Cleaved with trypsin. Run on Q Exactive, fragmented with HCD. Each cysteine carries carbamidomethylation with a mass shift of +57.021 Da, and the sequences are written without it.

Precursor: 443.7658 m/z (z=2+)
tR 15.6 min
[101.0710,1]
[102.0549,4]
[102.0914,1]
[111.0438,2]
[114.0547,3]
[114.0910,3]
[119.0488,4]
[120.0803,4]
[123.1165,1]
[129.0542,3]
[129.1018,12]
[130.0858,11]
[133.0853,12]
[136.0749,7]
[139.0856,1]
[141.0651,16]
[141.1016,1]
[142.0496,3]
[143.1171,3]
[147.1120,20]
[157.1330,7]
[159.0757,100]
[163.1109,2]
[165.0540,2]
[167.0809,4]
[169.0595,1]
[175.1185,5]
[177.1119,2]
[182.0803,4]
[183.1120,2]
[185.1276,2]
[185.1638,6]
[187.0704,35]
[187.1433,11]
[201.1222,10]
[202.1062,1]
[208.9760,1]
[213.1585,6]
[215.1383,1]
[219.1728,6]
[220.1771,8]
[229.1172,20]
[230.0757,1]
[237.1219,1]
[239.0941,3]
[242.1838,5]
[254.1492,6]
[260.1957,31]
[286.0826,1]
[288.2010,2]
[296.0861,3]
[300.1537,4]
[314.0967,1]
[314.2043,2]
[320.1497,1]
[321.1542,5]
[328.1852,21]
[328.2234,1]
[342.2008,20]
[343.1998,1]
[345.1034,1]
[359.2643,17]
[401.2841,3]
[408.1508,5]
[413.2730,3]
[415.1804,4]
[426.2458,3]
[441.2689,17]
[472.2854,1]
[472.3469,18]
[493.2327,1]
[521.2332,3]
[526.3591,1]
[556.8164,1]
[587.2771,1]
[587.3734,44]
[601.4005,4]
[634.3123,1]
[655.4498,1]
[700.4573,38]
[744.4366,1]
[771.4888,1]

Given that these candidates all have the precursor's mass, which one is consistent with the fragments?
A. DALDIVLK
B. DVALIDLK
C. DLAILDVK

A - DALDIVLK. b and y ions with a match: 10 for A, 4 for B and 5 for C.

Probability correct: 99%
Peak annotations: 147.11 y1+, 260.20 y2+, 359.26 y3+, 472.35 y4+, 587.37 y5+, 700.46 y6+, 771.49 y7+, 187.07 b2+, 300.15 b3+, 415.18 b4+, 129.10 y1-H2O+, 130.09 y1-NH3+, 242.18 y2-H2O+, 169.06 b2-H2O+, 159.08 a2+, 157.13 int(AL-CO), 185.13 int(AL), 185.16 int(IV-CO), 201.12 int(LD-CO), 213.16 int(IV), 229.12 int(LD), 328.19 int(DIV), 342.20 int(LDI), 441.27 int(LDIV)